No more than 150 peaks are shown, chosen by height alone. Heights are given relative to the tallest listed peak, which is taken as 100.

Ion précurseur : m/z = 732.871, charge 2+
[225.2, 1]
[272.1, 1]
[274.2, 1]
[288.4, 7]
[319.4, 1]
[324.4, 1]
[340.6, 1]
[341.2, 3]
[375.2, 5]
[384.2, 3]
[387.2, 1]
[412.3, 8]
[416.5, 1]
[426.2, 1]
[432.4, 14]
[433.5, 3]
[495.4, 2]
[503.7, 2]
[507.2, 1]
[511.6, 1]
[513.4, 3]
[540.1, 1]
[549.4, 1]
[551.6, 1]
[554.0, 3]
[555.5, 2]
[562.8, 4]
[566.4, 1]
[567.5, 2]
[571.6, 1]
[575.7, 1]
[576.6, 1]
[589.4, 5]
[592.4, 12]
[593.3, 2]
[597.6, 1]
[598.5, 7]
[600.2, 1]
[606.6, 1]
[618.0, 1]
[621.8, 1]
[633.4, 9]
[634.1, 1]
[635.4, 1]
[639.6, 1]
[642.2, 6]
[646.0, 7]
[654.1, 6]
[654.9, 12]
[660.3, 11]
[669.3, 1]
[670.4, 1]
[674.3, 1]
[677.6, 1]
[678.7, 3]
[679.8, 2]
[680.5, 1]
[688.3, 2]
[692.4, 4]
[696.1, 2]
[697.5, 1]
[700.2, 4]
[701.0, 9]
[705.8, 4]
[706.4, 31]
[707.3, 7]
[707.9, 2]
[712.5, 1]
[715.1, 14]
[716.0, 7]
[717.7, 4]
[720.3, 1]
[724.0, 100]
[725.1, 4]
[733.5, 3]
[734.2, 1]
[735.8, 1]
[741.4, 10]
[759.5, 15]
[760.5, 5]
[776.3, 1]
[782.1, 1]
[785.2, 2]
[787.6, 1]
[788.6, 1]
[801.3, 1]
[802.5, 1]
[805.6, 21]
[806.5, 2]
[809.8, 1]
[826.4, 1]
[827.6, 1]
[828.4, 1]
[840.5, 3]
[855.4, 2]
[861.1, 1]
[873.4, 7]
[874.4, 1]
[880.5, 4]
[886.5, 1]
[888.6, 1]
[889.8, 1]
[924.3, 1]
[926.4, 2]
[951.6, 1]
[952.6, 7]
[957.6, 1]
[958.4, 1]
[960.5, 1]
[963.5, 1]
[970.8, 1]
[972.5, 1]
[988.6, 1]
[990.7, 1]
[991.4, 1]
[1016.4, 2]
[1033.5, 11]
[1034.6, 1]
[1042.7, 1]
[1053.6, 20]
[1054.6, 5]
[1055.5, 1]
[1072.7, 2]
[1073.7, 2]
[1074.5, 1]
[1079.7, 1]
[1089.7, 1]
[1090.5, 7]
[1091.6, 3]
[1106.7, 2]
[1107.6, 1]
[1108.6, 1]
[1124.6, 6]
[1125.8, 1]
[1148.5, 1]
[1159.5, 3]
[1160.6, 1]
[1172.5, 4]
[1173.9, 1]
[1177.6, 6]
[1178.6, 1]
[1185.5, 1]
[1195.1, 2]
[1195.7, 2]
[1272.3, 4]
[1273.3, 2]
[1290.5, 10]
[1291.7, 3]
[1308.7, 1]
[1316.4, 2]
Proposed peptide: GVLAATM[Oxidation]VNC[Carbamidomethyl]GSLR
ID confidence: 0.99
Formula: C59H105N19O20S2
Calculated monoisotopic mass: 1463.7225 Da
Explained intensity: 63%
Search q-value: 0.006
Termini: one end was not made by the enzyme
Order taken from the database: G1-V2
Peak assignments: 288.4 (y2) | 375.2 (y3) | 432.4 (y4) | 592.4 (y5) | 706.4 (y6) | 805.6 (y7) | 952.6 (y8) | 1053.6 (y9) | 1124.6 (y10) | 562.8 (y10^2) | 1195.7 (y11) | 598.5 (y11^2) | 654.9 (y12^2) | 341.2 (b4) | 412.3 (b5) | 513.4 (b6) | 660.3 (b7) | 759.5 (b8) | 873.4 (b9) | 1033.5 (b10) | 1090.5 (b11) | 1290.5 (b13) | 741.4 (b8-18) | 1159.5 (b12-18) | 384.2 (a5) | 724.0 (p-18^2) | 433.5 (y4 M+1) | 593.3 (y5 M+1) | 707.3 (y6 M+1) | 760.5 (b8 M+1) | 806.5 (y7 M+1) | 874.4 (b9 M+1) | 1034.6 (b10 M+1) | 1054.6 (y9 M+1) | 1091.6 (b11 M+1) | 1125.8 (y10 M+1) | 1160.6 (b12-18 M+1)

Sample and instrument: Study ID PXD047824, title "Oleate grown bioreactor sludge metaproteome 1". Sample conditions: organism: bioreactor sludge microbial community; material: anaerobic bioreactor sludge; treatment: oleate (C18:1); medium: oleate; extract: SDS-PAGE gel fraction, trypsin digest; method: nanoLC-MS/MS, LTQ-Orbitrap. The protease used was trypsin. Method used for fragmentation: CID. Expect fragment mass errors of up to 0.5 m/z.